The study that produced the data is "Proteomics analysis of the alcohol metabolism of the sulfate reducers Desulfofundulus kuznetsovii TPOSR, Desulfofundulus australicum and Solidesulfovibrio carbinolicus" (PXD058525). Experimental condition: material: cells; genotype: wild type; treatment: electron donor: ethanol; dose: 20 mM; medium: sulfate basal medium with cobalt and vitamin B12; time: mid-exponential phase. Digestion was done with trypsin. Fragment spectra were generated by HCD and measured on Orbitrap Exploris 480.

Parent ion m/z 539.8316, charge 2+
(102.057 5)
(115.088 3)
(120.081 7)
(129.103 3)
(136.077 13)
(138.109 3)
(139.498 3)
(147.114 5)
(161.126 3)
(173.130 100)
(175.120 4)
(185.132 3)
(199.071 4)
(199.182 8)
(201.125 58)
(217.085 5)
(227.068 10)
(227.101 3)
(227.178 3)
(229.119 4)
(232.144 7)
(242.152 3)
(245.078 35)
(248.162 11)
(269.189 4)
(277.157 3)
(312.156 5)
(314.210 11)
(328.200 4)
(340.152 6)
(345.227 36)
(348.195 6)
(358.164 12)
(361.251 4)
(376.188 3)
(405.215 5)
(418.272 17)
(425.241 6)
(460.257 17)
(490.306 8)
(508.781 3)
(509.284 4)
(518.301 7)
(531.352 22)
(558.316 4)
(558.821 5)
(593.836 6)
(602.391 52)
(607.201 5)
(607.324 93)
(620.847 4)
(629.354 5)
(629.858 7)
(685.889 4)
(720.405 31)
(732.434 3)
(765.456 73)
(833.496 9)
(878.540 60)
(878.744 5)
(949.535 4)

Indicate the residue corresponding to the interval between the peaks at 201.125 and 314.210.
The step is 113.085; leucine or isoleucine (L/I) has residue mass 113.084 and matches it.

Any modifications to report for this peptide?
Negative.

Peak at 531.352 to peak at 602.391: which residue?
The residue matching the gap of 71.039 is alanine (A), residue mass 71.037.

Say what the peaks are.
y1 147.114, y2 248.162, y3 361.251, y4 418.272, y5 531.352, y6 602.391, y7 765.456, y8 878.540, b2 201.125, b3 314.210, y1-H2O 129.103, a2 173.130, int(AL) 185.132, int(LL-CO) 199.182, int(LL) 227.178, int(ALG) 242.152, int(LY) 277.157, int(LYA) 348.195, int(YALG) 405.215, imm Y 136.077

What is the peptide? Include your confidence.
1. SLLYALGLTK, 99%
Likely co-fragmented peptide: EDLIFDLGR/2 at m/z 539.29, with y1 175.120, y2 232.144, b2 245.078, y3 345.227, b3 358.164, y4 460.257, y5 607.324, y6 720.405, y7 833.496